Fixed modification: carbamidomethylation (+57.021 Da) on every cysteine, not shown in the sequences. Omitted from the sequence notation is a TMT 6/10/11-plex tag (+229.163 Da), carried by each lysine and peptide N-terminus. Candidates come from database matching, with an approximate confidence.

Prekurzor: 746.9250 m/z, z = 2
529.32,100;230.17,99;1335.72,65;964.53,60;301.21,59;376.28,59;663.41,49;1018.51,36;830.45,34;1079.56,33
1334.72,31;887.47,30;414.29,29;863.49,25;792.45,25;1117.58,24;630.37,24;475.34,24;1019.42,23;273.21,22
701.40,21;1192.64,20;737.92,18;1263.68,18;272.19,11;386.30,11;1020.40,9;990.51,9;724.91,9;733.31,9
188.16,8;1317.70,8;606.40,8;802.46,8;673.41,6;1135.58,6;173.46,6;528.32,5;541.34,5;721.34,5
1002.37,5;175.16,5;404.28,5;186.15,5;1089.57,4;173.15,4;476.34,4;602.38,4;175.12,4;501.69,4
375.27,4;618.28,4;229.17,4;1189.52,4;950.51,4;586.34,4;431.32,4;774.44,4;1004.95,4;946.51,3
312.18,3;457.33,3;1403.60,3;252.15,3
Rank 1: AIDTAEGMVK
Match probability: 99%
PTMs: only the fixed ones
Share of listed intensity explained: 73%
Bond coverage: 9 of 9
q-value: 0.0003
Observed mass: 1491.835 Da
Residues the ladder does not order: none
Matched peaks: 529.32: b3 | 230.17: tag ion | 964.53: y7 | 301.21: b1 | 376.28: y1 | 663.41: y4 | 1018.51: b8 | 830.45: b6 | 1079.56: y8 | 887.47: b7 | 414.29: b2 | 863.49: y6 | 792.45: y5 | 1117.58: b9 | 630.37: b4 | 475.34: y2 | 273.21: a1 | 701.40: b5 | 1192.64: y9 | 737.92: precursor-H2O(2+) | 386.30: a2 | 990.51: a8 | 802.46: a6 | 673.41: a5 | 774.44: y5-H2O | 946.51: y7-H2O | 457.33: y2-H2O

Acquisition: The biological source of the sample is Arabidopsis thaliana. Sample conditions: material: seedling. The proteins underwent trypsin digestion. How were the spectra acquired? On Q Exactive, using HCD.